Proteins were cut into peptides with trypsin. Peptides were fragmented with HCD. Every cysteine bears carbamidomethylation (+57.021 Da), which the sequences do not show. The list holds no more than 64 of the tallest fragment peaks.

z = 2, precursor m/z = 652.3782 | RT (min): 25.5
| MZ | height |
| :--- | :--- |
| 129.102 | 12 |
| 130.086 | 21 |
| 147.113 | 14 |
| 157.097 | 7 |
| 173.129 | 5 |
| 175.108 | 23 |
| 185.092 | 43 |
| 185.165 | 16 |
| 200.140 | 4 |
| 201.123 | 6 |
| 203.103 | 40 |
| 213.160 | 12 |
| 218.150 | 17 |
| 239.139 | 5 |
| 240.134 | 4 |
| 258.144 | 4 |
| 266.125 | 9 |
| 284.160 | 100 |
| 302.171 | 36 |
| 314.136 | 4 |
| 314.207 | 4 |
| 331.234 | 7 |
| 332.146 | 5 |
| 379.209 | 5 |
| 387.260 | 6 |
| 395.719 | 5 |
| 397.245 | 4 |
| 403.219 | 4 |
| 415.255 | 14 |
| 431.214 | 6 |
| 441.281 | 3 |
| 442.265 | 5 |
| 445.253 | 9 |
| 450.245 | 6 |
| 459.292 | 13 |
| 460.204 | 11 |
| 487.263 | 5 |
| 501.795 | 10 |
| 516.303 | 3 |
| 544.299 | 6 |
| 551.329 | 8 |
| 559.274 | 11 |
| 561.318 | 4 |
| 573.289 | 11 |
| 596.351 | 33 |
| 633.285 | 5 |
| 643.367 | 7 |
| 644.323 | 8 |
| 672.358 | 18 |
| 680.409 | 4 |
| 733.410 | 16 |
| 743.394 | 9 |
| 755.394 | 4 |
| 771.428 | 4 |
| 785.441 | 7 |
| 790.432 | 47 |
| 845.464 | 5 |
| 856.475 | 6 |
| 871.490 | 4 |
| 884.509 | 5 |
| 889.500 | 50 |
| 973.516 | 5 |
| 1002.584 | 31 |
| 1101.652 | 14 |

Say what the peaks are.
y1 (147.113), y2 (218.150), y3 (331.234), y4 (459.292), y5 (596.351), y6 (733.410), y7 (790.432), y7^2+ (395.719), y8 (889.500), y8^2+ (445.253), y9 (1002.584), y9^2+ (501.795), y10 (1101.652), y10^2+ (551.329), b2 (203.103), b3 (302.171), b4 (415.255), b8 (845.464), b9 (973.516), b9^2+ (487.263), y1-H2O (129.102), y1-NH3 (130.086), y2-H2O (200.140), y2-NH3 (201.123), y3-NH3 (314.207), y4-H2O (441.281), y4-NH3 (442.265), b2-H2O (185.092), b3-H2O (284.160), b4-H2O (397.245), a2 (175.108), a4 (387.260), prec-H2O^2+ (643.367), int(VG) (157.097), int(VI-CO) (185.165), int(VI) (213.160), int(HQ) (266.125), int(GHH) (332.146), int(HQL) (379.209), int(VGHH) (431.214), int(HQLA) (450.245), int(GHHQ) (460.204)

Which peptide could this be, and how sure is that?
#1 TTVIVGHHQLAK (99%)